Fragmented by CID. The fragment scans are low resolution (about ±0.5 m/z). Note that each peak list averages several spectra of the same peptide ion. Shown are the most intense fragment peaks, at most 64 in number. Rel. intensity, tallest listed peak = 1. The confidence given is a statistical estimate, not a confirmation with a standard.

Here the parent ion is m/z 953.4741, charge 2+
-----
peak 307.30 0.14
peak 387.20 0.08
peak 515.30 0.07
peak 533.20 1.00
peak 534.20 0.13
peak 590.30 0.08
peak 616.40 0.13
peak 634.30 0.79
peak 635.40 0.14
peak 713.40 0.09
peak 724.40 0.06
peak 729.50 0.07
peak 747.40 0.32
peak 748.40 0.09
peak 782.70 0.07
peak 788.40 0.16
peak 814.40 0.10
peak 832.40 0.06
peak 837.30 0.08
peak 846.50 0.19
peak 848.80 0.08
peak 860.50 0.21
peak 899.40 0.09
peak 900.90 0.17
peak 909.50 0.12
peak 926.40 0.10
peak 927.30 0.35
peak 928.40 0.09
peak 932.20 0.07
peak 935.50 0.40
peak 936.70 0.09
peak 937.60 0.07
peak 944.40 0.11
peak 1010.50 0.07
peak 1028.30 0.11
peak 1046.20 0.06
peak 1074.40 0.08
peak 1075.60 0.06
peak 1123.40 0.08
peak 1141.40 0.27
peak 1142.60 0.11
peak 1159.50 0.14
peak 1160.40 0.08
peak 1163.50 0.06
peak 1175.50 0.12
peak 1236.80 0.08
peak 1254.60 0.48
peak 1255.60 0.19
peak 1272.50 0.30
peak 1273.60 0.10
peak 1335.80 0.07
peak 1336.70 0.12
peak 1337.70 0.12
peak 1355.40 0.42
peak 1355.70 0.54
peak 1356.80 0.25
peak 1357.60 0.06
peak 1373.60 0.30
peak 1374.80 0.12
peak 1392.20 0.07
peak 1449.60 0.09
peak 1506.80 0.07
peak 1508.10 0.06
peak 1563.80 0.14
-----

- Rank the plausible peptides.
    LTGAGGGGC[Carbamidomethyl]TITLLTPEC[Carbamidomethyl]K 0.99

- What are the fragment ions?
  y2 (307.30), y4-H2O (515.30), y4 (533.20), y4 M+1 (534.20), y5-H2O (616.40), y5 (634.30), y5 M+1 (635.40), b9-H2O (713.40), y6-H2O (729.50), y6 (747.40), y6 M+1 (748.40), y15^2+ (782.70), b10-H2O (814.40), b10 (832.40), y17^2+ (846.50), y7 (860.50), b11-H2O (927.30), b11-H2O M+1 (928.40), y9 (1074.40), y9 M+1 (1075.60), b13 (1159.50), b13 M+1 (1160.40), y10 (1175.50), b14-H2O (1254.60), b14-H2O M+1 (1255.60), b14 (1272.50), b14 M+1 (1273.60), y11 (1335.80), b15-H2O (1355.70), b15-H2O M+1 (1356.80), b15 (1373.60), y13 (1449.60), y14 (1506.80), y15 (1563.80)

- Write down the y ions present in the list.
  y2, y4, y5, y6, y7, y9, y10, y11, y13, y14, y15 and y17.

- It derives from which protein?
  Mevalonate kinase (erg12, Q09780), residues 325 to 343.

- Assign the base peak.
  Assignment for m/z 533.20: y4, i.e. the last 4 residues (PECK), charge 1+.

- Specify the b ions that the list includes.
  b10, b13, b14 and b15.